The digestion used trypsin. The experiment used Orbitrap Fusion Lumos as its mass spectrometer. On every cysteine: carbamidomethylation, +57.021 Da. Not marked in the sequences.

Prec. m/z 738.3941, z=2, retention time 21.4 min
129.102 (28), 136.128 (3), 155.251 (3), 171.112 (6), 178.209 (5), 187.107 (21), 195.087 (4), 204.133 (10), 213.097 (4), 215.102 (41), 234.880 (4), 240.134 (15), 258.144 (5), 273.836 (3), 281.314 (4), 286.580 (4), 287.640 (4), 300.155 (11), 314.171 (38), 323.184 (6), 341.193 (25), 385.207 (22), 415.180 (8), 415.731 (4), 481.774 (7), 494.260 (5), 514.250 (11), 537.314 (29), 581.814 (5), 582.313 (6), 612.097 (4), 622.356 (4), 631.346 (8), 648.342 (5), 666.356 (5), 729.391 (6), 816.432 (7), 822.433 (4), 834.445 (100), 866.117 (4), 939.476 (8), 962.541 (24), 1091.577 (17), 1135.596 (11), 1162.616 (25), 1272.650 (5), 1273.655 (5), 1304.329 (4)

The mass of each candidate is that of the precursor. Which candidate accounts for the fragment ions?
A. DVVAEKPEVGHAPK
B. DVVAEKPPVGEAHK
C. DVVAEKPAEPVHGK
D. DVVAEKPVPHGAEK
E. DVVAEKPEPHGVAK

Option C. Counting the matched b and y ions gives 11 for A, 11 for B, 18 for C, 11 for D and 11 for E.

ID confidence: confident, 99%
Interpreted peaks: y1-H2O 129.102; int VA 171.112; a2 187.107; int HG 195.087; y2 204.133; b2 215.102; int EK-H2O 240.134; int EK 258.144; int VAE 300.155; b3 314.171; y3-H2O 323.184; y3 341.193; b4 385.207; y9++ 481.774; int PAEPV 494.260; b5 514.250; y5 537.314; y11++ 581.814; y11++ isotope 582.313; y12++ 631.346; y6-H2O 648.342; y6 666.356; precursor-H2O++ 729.391; y8-H2O 816.432; y8 834.445; b9 939.476; y9 962.541; y10 1091.577; b11 1135.596; y11 1162.616; b12 1272.650; b12 isotope 1273.655